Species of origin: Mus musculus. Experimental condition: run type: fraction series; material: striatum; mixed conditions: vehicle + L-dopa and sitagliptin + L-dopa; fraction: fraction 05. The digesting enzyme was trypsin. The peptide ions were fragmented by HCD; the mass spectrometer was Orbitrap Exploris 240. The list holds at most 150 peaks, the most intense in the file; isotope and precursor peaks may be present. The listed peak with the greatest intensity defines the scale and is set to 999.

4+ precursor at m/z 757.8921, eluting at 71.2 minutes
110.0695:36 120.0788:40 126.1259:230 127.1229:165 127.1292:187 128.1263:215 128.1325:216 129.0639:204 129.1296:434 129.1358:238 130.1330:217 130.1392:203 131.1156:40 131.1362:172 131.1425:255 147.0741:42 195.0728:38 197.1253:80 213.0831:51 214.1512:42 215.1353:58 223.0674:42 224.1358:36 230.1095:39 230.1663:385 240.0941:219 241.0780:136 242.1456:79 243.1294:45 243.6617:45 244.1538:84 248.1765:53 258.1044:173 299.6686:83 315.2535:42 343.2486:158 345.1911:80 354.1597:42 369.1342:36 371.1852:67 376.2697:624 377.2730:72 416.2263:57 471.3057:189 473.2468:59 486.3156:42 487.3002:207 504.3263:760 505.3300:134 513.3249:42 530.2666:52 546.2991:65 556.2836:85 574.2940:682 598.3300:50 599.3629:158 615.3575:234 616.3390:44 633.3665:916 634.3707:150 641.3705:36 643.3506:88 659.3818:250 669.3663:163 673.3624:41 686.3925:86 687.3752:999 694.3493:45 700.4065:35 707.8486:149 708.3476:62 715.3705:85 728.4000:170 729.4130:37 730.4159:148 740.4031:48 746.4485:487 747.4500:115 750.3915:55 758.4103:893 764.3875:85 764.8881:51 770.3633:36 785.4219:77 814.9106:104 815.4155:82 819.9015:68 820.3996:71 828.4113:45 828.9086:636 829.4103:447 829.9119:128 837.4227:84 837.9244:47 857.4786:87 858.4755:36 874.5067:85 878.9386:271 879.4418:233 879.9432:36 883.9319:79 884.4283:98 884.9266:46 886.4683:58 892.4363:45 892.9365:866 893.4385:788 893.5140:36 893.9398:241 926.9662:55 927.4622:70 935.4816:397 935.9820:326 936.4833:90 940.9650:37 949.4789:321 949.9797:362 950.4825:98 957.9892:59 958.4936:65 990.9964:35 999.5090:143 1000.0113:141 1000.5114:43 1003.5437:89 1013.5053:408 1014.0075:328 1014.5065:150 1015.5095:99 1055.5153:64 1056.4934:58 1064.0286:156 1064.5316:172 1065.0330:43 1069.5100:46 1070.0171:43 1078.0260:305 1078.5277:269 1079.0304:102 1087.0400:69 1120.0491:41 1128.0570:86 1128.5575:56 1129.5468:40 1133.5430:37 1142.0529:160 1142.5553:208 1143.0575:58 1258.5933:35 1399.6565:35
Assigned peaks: 376.2697 y1 | 504.3263 y2 | 633.3665 y3 | 746.4485 y4 | 874.5067 y5 | 1003.5437 y6 | 343.2486 b1 | 471.3057 b2 | 599.3629 b3 | 728.4000 b4 | 785.4219 b5 | 886.4683 b6 | 1129.5468 b8 | 1258.5933 b9 | 707.8486 b10^2 | 764.3875 b11^2 | 828.9086 b12^2 | 892.9365 b13^2 | 949.4789 b14^2 | 1013.5053 b15^2 | 1078.0260 b16^2 | 1142.0529 b17^2 | 486.3156 y2-18 | 487.3002 y2-17 | 244.1538 y2-17^2 | 615.3575 y3-18 | 616.3390 y3-17 | 857.4786 y5-17 | 819.9015 b12-18^2 | 883.9319 b13-18^2 | 884.4283 b13-17^2 | 1069.5100 b16-17^2 | 1133.5430 b17-17^2 | 315.2535 a1 | 700.4065 a4 | 858.4755 a6 | 214.1512 internal-QL-28 | 215.1353 internal-IE-28 | 230.1095 internal-QE-28 | 240.0941 internal-QE-18 | 242.1456 internal-QL | 243.1294 internal-IE | 258.1044 internal-QE | 371.1852 internal-IEQ | 230.1663 cleaved tag | 126.1259 tag reporter | 127.1229 tag reporter | 127.1292 tag reporter | 128.1263 tag reporter | 128.1325 tag reporter | 129.1296 tag reporter | 129.1358 tag reporter | 130.1330 tag reporter | 130.1392 tag reporter | 131.1362 tag reporter | 131.1425 tag reporter | 377.2730 y1+i | 505.3300 y2+i | 634.3707 y3+i | 708.3476 b10^2+i | 747.4500 y4+i | 764.8881 b11^2+i | 820.3996 b12-18^2+i | 829.4103 b12^2+i | 829.9119 b12^2+2i | 884.9266 b13-17^2+i | 893.4385 b13^2+i | 893.9398 b13^2+2i | 949.9797 b14^2+i | 950.4825 b14^2+2i | 1014.0075 b15^2+i | 1014.5065 b15^2+2i | 1070.0171 b16-17^2+i | 1078.5277 b16^2+i | 1079.0304 b16^2+2i | 1142.5553 b17^2+i | 1143.0575 b17^2+2i
Matches:
  (tmt)-LQQEGTENERIEQLQEQLEQK(tmt) | 0.99
Chemical formula: C122[13C]8H216N34[15N]2O46
Monoisotopic mass: 3027.5879 Da
Share of listed intensity explained: 65%
Bonds covered: 19 of 20
Source protein: Protein Hook homolog 1 (Hook1, Q8BIL5)
Taxon: Mus musculus